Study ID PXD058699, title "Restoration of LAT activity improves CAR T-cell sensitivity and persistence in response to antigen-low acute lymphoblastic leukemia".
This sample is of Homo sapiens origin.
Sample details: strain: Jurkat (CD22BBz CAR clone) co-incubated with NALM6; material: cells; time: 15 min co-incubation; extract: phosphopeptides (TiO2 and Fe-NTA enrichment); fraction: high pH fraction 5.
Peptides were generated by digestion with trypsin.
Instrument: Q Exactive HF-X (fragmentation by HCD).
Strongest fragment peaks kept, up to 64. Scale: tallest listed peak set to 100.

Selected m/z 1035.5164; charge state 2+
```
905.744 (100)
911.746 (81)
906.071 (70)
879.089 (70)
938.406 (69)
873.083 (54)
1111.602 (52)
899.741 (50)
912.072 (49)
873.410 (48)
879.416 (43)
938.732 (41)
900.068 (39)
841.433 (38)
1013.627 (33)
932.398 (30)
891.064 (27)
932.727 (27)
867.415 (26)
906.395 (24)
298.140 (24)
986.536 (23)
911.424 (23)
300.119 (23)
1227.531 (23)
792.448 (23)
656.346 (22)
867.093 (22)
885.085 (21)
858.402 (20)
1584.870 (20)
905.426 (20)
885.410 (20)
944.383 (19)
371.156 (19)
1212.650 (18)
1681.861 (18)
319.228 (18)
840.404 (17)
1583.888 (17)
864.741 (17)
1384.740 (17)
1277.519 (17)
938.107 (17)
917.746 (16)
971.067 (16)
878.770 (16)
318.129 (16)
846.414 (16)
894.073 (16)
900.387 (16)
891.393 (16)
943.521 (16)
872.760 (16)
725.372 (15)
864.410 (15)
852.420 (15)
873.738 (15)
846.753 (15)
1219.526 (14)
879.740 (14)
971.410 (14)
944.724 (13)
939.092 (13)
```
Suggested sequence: SETAPAETATPAPVEK(+4)S(ph)PAK(+4) 90%
Precursor mass error: +0.6 ppm; Explained intensity: 22%; Backbone bonds with an ion: 7 of 19; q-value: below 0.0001; From protein: Histone H1.5 (H1-5, P16401); Location: 2-21; Species: Homo sapiens; Measured neutral mass: 2069.018 Da
Fragment assignments: 298.140 internal PAE; 300.119 b(3)-H2O+; 318.129 b(3)+; 319.228 y(3)+; 371.156 b(4)-H2O+; 792.448 y(16)-H3PO4++; 841.433 y(16)++; 867.415 b(17)-H2O++; 943.521 y(8)+; 986.536 prec-H3PO4++; 1013.627 y(10)-H3PO4+; 1111.602 y(10)+; 1212.650 y(11)+; 1384.740 y(13)+; 1583.888 y(16)-H3PO4+; 1681.861 y(16)+